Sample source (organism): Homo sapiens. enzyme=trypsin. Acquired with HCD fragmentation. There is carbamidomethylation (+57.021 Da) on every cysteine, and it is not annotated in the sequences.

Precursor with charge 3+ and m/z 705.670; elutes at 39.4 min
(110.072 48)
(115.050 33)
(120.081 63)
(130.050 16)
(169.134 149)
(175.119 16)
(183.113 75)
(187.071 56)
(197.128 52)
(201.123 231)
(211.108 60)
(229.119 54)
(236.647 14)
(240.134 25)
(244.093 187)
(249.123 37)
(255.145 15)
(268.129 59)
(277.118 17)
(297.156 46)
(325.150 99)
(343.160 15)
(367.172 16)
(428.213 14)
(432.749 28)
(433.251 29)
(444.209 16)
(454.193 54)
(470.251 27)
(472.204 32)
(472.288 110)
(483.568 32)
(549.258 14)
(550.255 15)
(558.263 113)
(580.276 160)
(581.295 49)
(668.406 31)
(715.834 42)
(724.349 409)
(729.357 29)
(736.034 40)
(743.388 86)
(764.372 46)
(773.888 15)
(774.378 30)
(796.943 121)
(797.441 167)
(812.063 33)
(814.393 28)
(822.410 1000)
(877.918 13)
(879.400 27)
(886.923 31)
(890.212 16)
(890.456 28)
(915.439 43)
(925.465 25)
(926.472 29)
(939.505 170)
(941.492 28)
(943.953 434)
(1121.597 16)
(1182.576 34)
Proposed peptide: EVGGEPVPVTRDDSSNGFPR
Chance of being right: 90%
Calculated mass: 2114.0029 Da | Backbone bonds with an ion: 10 of 19 | Observed mass: 2113.988 Da | Order not fixed by the main ion series: E1-V2, P8-R11, S14-P19
Annotation:
  822.410 y15^2
  943.953 y18^2
  724.349 y13^2
  201.123 a2
  244.093 int(GGE)
  169.134 int(PV-CO)
  325.150 b4-H2O
  120.081 immonium F
  211.108 b2-H2O
  268.129 b3-H2O
  187.071 int(GE)
  229.119 b2
  454.193 b5-H2O
  197.128 int(PV)
  764.372 y7
  915.439 y17^2
  715.834 y13-NH3^2
  115.050 int(GG)
  472.204 b5
  886.923 y16^2
  879.400 y8
  1121.597 b11
  175.119 y1
  444.209 a5
  343.160 b4
  773.888 y14^2
  255.145 y2-NH3
  877.918 y16-H2O^2